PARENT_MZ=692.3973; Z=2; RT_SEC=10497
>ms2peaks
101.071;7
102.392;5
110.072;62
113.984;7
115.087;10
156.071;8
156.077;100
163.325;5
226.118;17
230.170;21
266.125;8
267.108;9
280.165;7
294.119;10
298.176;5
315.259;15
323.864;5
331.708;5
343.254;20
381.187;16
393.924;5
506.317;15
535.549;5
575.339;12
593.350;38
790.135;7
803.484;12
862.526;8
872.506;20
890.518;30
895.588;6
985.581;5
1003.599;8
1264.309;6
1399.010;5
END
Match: (tmt)-IYSPLSLPQH, probability 99%
Mods: a TMT 6/10/11-plex tag on the N-terminus
Monoisotopic mass: 1382.7761 Da
Precursor mass error: +2.9 ppm
Cleavages seen: 7 of 9
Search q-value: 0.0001
Organism: Oryctolagus cuniculus
Peaks accounted for:
156.077	y1
110.072	immonium H
593.350	b3
890.518	b6
230.170	intact tag
872.506	b6-H2O
343.254	b1
226.118	internal PQ
381.187	y3
506.317	b2
315.259	a1
575.339	b3-H2O
803.484	b5
267.108	y2-NH3
1003.599	b7
266.125	y2-H2O
862.526	a6
280.165	internal SPL-H2O
101.071	immonium Q
298.176	internal SPL

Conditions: The sample was obtained from Oryctolagus cuniculus. The sample: strain: New Zealand White; material: left ventricular myocardium; tmt channels: daunorubicin-treated and saline control, 3 animals each. The protein sample was treated with trypsin for digestion. MS2 spectra: HCD, acquired on Q Exactive.